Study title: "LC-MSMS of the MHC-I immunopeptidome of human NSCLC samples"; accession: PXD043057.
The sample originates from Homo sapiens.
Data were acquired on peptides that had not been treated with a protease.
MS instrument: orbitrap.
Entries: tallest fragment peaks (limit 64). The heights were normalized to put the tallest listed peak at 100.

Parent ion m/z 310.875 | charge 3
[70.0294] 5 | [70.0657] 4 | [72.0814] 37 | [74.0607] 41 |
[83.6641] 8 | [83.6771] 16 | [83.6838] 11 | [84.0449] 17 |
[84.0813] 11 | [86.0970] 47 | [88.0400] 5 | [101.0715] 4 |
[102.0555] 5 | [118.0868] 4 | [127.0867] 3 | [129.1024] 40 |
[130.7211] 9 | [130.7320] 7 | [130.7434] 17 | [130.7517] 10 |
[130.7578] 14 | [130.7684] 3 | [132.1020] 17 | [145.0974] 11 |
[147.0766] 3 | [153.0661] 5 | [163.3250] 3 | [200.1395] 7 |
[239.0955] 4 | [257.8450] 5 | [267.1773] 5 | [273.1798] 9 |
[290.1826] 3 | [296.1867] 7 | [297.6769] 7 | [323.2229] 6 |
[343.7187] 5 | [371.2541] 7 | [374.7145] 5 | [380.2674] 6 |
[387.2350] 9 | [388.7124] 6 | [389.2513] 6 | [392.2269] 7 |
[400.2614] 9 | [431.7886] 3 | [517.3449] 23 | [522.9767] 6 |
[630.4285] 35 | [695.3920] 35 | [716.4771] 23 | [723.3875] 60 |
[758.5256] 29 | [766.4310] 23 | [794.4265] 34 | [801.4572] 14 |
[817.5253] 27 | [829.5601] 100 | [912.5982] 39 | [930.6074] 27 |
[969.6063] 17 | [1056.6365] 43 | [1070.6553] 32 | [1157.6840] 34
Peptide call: TAKLKRTL
Reliability: firm, 99%
Cleavages seen: 6 of 7
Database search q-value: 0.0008
Protein: Prostate tumor-overexpressed gene 1 protein (PTOV1, Q86YD1)
Peak annotations: a1 74.0607 | immonium K-NH3 84.0813 | immonium L/I 86.0970 | y1 132.1020 | a2 145.0974 | y6-NH3²⁺ 371.2541 | y3 389.2513 | b7²⁺ 400.2614 | y4 517.3449 | y5 630.4285 | y6 758.5256 | y7 829.5601 | precursor 930.6074